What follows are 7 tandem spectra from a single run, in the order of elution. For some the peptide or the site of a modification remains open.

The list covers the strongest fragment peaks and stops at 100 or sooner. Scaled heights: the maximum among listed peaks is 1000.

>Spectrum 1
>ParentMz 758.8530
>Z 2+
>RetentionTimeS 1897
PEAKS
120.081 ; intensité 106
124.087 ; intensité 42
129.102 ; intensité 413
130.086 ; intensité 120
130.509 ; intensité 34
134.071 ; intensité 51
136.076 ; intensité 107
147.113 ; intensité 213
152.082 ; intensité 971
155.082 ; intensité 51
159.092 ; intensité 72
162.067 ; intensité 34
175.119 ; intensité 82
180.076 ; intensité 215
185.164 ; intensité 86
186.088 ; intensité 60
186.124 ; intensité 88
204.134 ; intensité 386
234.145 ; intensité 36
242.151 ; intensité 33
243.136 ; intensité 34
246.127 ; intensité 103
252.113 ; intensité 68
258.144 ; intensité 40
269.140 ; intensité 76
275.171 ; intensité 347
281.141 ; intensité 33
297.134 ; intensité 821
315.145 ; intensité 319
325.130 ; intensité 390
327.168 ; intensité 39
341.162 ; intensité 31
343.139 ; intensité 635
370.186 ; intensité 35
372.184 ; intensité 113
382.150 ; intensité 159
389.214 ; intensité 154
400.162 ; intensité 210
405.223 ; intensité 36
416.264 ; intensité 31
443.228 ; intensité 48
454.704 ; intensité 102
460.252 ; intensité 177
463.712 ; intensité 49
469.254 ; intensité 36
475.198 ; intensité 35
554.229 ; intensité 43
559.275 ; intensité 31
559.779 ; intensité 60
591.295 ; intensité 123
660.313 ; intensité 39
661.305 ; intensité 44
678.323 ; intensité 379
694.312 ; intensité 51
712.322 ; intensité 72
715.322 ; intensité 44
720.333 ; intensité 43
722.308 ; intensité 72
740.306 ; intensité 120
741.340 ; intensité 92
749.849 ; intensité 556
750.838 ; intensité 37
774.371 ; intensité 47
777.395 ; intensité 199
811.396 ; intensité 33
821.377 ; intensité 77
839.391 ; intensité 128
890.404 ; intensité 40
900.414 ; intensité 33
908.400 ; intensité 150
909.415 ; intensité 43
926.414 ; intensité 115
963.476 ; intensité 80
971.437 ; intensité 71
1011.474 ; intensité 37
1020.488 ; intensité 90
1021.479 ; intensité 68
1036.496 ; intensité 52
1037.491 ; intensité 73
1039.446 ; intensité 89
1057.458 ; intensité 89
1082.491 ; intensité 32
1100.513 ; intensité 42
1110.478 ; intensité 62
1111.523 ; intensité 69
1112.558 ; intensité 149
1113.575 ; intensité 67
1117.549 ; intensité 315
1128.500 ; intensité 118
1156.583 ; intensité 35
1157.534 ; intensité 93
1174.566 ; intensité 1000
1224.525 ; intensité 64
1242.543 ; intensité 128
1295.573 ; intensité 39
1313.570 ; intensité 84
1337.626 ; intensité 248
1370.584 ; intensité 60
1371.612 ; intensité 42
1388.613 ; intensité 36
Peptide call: [+42.0106]-HYGPGWVSMANAGK
Confidence: moderate
Fragment matches: y1-18 129.102; y1-17 130.086; immonium Y 136.076; y1 147.113; a1 152.082; int(GP) 155.082; immonium W 159.092; b1 180.076; int(AN) 186.088; y2-18 186.124; y2 204.134; y3-17 258.144; y3 275.171; a2 315.145; b2-18 325.130; int(PGW) 341.162; b2 343.139; y4-17 372.184; b3-18 382.150; y4 389.214; b3 400.162; y5-17 443.228; b8-18^2 454.704; y5 460.252; b8^2 463.712; b5 554.229; y11^2 559.275; y6 591.295; y7-18 660.313; y7-17 661.305; y7 678.323; a6 712.322; b6-18 722.308; b6 740.306; prec-18^2 749.849; y8 777.395; b7-18 821.377; b7 839.391; b8-18 908.400; b8 926.414; y9 963.476; y10 1020.488; b9-18 1039.446; b9 1057.458; y11-17 1100.513; b10-18 1110.478; y11 1117.549; b10 1128.500; y12-17 1157.534; y12 1174.566; b11-18 1224.525; b11 1242.543; b12-18 1295.573; b12 1313.570; y13 1337.626; b13 1370.584

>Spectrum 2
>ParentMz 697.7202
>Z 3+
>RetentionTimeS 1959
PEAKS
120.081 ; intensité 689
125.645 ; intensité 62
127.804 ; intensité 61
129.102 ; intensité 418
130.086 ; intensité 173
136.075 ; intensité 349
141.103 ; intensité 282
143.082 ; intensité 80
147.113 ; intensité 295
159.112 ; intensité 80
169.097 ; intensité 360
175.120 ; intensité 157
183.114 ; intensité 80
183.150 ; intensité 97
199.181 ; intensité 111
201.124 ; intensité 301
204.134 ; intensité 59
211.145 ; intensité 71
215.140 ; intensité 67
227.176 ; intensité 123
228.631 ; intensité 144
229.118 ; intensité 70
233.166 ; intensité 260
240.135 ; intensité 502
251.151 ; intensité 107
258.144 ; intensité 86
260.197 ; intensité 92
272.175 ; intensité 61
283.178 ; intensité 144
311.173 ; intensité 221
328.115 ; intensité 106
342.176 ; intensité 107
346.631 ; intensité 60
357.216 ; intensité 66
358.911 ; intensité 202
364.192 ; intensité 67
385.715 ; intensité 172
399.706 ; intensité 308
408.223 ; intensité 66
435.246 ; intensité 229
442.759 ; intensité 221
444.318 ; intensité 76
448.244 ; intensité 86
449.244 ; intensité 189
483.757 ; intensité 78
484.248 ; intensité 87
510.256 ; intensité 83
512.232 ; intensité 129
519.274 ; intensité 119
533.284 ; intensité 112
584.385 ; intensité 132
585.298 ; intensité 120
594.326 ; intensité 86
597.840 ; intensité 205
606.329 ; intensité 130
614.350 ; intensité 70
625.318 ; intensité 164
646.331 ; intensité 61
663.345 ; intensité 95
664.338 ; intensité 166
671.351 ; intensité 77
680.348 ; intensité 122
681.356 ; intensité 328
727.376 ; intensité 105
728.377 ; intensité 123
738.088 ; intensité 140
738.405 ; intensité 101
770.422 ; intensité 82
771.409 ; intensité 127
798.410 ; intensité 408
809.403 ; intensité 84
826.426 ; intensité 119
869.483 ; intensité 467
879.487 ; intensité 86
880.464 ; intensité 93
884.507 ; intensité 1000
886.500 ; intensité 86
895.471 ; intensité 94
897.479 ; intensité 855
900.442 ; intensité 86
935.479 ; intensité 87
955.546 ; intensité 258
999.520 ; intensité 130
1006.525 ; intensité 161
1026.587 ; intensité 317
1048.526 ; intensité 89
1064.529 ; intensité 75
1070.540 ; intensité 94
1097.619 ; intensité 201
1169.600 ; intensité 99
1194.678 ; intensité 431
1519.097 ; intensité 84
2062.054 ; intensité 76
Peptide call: [+42.0106]-KREEAAAVPAAAPDDLALLK
Confidence: weak
Alternatives: K[+42.0106]REEAAAVPAAAPDDLALLK, very weak
Same sequence; the site is what is uncertain.
Fragment matches (first sequence): y1-18 129.102; y1-17 130.086; y1 147.113; b3^2 228.631; int(PAA) 240.135; y2 260.197; int(PAAA) 311.173; int(PDD) 328.115; b6^2 364.192; y7-17^2 385.715; b7^2 399.706; int(PAAAP) 408.223; y8^2 442.759; y4 444.318; b8^2 449.244; int(PDDLA) 512.232; b10^2 533.284; b4 585.298; y12^2 597.840; int(PDDLAL) 625.318; b6 727.376; y7-17 770.422; b7 798.410; a8 869.483; y8 884.507; b8 897.479; y9 955.546; y10 1026.587; y11 1097.619; y12 1194.678

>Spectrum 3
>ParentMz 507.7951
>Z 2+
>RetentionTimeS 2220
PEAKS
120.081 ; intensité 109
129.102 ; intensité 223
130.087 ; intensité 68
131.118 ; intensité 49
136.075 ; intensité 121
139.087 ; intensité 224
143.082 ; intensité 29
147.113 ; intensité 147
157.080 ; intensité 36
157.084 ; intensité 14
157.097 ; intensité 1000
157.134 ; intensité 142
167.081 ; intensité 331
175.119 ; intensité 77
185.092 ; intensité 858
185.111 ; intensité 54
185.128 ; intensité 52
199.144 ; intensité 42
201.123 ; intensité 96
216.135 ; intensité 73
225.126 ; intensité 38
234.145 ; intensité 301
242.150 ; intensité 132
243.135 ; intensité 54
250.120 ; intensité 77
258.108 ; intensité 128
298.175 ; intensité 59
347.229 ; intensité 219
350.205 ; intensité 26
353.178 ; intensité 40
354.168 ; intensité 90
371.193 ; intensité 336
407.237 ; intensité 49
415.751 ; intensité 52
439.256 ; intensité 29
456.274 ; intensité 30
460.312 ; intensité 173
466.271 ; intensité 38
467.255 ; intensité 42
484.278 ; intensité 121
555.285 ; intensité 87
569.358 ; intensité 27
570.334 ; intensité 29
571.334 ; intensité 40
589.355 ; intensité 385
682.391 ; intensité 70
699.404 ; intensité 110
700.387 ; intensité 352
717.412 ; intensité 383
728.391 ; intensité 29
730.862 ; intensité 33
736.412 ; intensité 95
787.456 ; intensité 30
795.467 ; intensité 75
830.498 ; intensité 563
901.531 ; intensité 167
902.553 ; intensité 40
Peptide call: [+42.0106]-AALQELLSK
Confidence: strong
Share of listed intensity explained: 80%; Protein: Small ribosomal subunit protein eS25 (RPS25, P62851)
Fragment matches: y1-18 129.102; y1-17 130.087; y1 147.113; a2 157.097; int(AL-28) 157.134; b2-18 167.081; b2 185.092; int(AL) 185.128; int(LS) 201.123; y2-18 216.135; y2 234.145; int(LQ) 242.150; int(EL) 243.135; int(QE) 258.108; b3 298.175; y3 347.229; y6-18^2 350.205; int(LQE) 371.193; y7-17^2 407.237; y7^2 415.751; y4 460.312; int(LQEL) 484.278; y5 589.355; y6-18 699.404; y6-17 700.387; y6 717.412; y7 830.498; y8 901.531

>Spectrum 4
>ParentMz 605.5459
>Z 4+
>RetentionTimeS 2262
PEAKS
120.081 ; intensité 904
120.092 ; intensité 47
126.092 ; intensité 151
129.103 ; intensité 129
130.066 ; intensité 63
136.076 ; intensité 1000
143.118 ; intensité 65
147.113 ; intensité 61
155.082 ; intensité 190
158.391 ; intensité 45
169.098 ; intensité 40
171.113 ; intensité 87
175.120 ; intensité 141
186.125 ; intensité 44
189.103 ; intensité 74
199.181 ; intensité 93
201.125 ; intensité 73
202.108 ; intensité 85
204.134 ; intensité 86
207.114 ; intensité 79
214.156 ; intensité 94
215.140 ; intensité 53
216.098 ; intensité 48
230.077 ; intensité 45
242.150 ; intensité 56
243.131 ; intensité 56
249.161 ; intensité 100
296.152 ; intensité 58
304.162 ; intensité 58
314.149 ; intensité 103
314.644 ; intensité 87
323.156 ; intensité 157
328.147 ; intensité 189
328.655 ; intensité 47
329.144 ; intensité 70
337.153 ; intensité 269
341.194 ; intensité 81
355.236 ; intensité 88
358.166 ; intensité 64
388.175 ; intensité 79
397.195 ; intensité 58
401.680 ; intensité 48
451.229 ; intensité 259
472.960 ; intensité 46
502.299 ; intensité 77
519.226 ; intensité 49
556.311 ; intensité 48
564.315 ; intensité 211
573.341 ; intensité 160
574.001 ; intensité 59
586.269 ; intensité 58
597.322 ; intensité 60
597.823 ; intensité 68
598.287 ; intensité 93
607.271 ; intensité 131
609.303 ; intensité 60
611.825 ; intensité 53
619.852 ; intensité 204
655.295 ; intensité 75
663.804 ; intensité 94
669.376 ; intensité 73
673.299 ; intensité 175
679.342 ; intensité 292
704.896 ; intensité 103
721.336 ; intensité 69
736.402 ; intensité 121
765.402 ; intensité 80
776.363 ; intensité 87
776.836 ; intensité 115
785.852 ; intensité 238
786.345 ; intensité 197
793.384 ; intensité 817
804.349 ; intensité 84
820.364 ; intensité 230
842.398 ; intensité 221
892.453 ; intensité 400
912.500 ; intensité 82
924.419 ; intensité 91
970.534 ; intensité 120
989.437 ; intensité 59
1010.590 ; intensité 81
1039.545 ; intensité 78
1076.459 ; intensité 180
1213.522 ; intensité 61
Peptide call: [+42.0106]-KLAFAYLEDLHSEFDEQHGK
Confidence: moderate
Fragment matches: immonium F 120.081; y1-18 129.103; immonium Y 136.076; a1 143.118; y1 147.113; b1 171.113; y2-18 186.125; y2 204.134; y3 341.194; b3 355.236; b4 502.299; b5-17 556.311; b5 573.341; y5 598.287; y10^2 607.271; y11-17^2 655.295; y11^2 663.804; b6 736.402; y13-18^2 776.836; y13^2 785.852; y14^2 842.398; y8 989.437; y9 1076.459; y10 1213.522

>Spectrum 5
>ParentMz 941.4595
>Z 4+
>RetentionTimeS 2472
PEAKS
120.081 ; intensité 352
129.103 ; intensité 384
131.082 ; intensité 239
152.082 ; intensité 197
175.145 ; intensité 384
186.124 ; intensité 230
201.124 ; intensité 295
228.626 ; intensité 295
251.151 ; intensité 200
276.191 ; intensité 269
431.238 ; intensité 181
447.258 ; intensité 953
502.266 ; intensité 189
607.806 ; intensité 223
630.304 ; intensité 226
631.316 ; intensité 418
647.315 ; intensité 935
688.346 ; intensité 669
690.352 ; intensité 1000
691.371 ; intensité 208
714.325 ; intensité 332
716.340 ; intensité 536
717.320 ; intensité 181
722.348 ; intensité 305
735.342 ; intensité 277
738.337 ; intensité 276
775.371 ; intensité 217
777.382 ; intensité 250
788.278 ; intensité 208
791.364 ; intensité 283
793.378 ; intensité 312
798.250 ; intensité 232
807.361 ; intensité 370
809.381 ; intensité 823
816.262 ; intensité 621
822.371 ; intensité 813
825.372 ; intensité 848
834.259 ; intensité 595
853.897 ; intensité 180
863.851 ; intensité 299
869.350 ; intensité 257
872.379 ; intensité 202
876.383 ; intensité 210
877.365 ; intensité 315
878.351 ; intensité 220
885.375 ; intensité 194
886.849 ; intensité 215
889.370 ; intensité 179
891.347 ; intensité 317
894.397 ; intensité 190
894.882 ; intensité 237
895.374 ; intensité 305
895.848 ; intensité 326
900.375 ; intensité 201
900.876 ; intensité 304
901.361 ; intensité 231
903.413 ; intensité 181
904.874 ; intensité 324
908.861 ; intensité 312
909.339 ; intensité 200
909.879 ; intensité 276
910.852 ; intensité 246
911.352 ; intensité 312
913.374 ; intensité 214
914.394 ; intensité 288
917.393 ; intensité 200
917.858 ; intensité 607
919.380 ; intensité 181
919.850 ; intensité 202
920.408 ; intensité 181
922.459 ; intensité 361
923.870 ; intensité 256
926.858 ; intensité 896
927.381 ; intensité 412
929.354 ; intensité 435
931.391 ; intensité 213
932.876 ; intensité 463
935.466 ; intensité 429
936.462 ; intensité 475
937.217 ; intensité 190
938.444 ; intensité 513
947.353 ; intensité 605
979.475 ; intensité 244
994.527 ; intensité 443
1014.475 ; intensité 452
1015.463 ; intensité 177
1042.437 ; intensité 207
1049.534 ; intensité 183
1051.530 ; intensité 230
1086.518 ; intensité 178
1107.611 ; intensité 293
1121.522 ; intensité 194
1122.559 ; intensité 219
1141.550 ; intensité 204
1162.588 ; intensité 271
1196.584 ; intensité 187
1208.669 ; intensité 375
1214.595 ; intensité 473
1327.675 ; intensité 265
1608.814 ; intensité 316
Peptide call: no peptide assigned

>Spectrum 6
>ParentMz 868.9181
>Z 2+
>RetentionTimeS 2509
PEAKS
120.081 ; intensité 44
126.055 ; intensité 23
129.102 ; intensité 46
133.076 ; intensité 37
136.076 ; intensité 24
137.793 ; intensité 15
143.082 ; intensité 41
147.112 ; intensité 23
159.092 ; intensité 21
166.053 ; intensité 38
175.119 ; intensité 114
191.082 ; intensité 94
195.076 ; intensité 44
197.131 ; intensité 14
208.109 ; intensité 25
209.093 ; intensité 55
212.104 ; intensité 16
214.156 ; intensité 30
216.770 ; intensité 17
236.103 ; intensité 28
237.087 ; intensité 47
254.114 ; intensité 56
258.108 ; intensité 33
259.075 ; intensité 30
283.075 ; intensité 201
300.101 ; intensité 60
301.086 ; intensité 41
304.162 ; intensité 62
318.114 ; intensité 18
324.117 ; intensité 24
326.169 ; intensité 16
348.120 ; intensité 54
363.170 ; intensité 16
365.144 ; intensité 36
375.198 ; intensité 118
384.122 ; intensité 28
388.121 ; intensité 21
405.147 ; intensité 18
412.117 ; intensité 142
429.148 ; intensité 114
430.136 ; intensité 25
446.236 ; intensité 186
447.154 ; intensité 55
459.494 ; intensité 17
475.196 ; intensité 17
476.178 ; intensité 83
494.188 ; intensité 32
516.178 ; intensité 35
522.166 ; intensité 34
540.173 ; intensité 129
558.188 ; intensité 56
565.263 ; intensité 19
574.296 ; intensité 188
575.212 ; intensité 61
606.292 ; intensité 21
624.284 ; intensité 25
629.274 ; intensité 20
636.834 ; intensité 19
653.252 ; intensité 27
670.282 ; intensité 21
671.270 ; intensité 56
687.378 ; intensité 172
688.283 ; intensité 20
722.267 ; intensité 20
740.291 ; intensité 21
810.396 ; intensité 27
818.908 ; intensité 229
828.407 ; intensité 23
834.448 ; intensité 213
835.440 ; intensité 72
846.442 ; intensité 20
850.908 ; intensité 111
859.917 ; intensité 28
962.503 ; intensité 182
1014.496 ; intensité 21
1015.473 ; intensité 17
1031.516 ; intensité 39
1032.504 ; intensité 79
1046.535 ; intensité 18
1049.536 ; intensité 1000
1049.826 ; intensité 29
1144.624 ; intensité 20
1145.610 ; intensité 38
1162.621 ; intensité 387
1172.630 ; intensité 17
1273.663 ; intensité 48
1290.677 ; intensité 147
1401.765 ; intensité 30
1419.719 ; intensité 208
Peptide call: [+42.0106]-QM[+15.9949]EQISQFLQAAER
Confidence: moderate
Fragment matches: immonium F 120.081; a1 143.082; y1 175.119; b2-64 254.114; int(EQ) 258.108; b2-18 300.101; b2-17 301.086; y2 304.162; b2 318.114; y3 375.198; int(M[+15.9949]EQ) 405.147; b3-18 429.148; y4 446.236; b3 447.154; b4-17 558.188; y5 574.296; b4 575.212; y11-18^2 636.834; b5-18 670.282; b5-17 671.270; y6 687.378; y7 834.448; prec-18^2 859.917; y8 962.503; y9-17 1032.504; y9 1049.536; y10 1162.621; y11-17 1273.663; y11 1290.677; y12 1419.719

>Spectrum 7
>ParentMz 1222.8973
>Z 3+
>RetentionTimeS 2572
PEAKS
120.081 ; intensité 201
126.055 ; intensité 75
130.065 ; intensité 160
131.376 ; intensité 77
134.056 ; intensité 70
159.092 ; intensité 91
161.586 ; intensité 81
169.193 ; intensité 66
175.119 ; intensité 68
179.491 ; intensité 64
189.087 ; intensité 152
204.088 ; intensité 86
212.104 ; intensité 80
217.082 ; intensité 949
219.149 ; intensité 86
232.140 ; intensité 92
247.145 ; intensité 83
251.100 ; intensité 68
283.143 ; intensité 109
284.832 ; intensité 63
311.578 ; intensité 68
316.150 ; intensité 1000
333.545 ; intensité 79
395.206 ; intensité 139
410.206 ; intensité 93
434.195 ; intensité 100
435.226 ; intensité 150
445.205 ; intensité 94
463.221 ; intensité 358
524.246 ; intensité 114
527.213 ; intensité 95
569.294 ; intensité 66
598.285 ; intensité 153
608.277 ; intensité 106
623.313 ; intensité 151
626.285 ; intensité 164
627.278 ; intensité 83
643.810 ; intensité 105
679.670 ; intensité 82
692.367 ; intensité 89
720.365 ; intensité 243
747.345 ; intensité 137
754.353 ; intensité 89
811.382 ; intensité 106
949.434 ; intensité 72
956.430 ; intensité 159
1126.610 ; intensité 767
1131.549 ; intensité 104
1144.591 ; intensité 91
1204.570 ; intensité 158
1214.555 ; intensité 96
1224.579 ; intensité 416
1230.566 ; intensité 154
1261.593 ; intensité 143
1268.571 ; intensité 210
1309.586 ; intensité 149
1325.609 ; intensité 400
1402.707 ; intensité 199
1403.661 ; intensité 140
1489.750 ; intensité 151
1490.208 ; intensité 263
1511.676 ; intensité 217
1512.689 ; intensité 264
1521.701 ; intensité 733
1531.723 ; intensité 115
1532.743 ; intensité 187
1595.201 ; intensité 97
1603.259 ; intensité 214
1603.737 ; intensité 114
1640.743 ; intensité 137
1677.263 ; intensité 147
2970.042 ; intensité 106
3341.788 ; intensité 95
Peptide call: TSGGGSQGFSGRSAVVSGSSRM[+15.9949]SC[+57.0215]VAHSGGAGGGAYGFR
Confidence: weak
Alternatives: MGANSLERMGPAMGPALGAGIERM[+15.9949]GLAMGGGGGASFDR, very weak
More than one sequence is compatible with the scan.
Fragment matches (first sequence): immonium F 120.081; y1 175.119; b2 189.087

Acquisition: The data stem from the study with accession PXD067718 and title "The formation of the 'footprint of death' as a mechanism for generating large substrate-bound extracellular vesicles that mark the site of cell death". Organism(s): Homo sapiens. Peptides were generated by digestion with trypsin. Spectra from Orbitrap Eclipse, fragmentation method HCD.